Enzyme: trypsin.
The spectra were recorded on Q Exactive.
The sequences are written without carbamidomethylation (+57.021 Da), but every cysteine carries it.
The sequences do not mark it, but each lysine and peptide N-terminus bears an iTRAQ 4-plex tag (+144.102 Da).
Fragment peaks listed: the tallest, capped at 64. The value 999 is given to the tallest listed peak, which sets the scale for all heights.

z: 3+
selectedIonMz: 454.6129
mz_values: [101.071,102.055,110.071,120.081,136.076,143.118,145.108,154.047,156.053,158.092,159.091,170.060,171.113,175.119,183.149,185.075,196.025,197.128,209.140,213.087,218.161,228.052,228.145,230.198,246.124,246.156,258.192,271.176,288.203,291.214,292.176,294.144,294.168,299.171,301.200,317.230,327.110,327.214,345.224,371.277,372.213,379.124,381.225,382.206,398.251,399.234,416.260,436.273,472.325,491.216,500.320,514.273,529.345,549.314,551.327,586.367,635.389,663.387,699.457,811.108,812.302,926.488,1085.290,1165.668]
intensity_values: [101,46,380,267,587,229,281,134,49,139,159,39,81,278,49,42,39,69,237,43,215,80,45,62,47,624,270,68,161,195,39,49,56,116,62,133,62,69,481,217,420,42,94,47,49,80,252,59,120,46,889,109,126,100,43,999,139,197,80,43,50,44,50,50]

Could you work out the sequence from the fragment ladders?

The neutral mass is 1360.817 Da for the 3+ precursor at m/z 454.6129.

Series: y; read from: C-terminus; start: water plus a proton (19.018):
y1 175.119: +156.101 = R
y2 288.203: +113.084 = L/I
y3 416.260: +128.057 = Q
y4 529.345: +113.085 = L/I
y5 586.367: +57.022 = G
y6 699.457: +113.090 = L/I
Subtracting the last y ion from MH+: 662.37 = a gap that this step does not resolve

b series, N-terminal residue first, counted from a proton (1.007):
b1 258.192: +257.185 = L/I with the terminal +144.10
b2 371.277: +113.085 = L/I
b3 500.320: +129.043 = E
b4 663.387: +163.067 = Y

Peptide: LLEYLGLQLR | calculated mass: 1360.820 Da. Caveat: nothing in these steps tells L from I.

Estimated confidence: 0.99
Marked peaks: immonium Q (101.071); immonium E (102.055); immonium Y (136.076); int(LG-CO) (143.118); intact tag (145.108); y(1)-NH3 (158.092); int(LG) (171.113); y(1) (175.119); a(1) (230.198); b(1) (258.192); y(2)-NH3 (271.176); y(2) (288.203); int(GLQ) (299.171); b(2) (371.277); y(3)-H2O (398.251); y(3)-NH3 (399.234); y(3) (416.260); a(3) (472.325); b(3) (500.320); y(4) (529.345); y(5) (586.367); a(4) (635.389); b(4) (663.387); y(6) (699.457)